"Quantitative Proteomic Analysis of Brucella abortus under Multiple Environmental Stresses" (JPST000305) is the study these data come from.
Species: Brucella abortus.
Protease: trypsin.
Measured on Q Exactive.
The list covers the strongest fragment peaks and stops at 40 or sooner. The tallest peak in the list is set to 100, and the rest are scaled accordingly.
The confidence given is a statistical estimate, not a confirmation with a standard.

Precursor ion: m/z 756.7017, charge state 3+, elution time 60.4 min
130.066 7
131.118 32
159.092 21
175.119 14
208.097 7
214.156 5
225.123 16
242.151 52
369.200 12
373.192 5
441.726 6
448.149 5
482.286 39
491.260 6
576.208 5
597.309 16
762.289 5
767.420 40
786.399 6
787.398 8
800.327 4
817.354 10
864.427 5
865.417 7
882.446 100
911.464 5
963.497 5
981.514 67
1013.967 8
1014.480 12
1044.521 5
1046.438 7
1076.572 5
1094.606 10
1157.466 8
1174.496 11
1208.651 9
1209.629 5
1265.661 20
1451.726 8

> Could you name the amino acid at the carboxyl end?
R, arginine.

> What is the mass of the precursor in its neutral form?
With 1.00728 as the proton mass, (m/z − 1.00728) × 3 = 2267.083 Da.

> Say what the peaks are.
- y1, 175.119
- y3, 369.200
- y4, 482.286
- y5, 597.309
- y7, 767.420
- y8, 882.446
- y8^2, 441.726
- y9, 981.514
- y9^2, 491.260
- y10, 1094.606
- y11, 1208.651
- y12, 1265.661
- y19^2, 1013.967
- b2, 242.151
- b3, 373.192
- b8, 817.354
- b11, 1174.496
- y8-H2O, 864.427
- y8-NH3, 865.417
- y9-H2O, 963.497
- b2-NH3, 225.123
- b8-NH3, 800.327
- b11-NH3, 1157.466
- a2, 214.156
- Imm-W, 159.092

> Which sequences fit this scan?
LQMGGSDQWGNIVN[Deamidated]GIDLGHR, firm

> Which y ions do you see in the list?
y1, y3, y4, y5, y7, y8, y9, y10, y11, y12 and y19.

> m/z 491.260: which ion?
The signal at m/z 491.260 corresponds to y9^2, namely the last 9 residues (VNGIDLGHR), charge 2+.

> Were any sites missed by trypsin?
None were missed.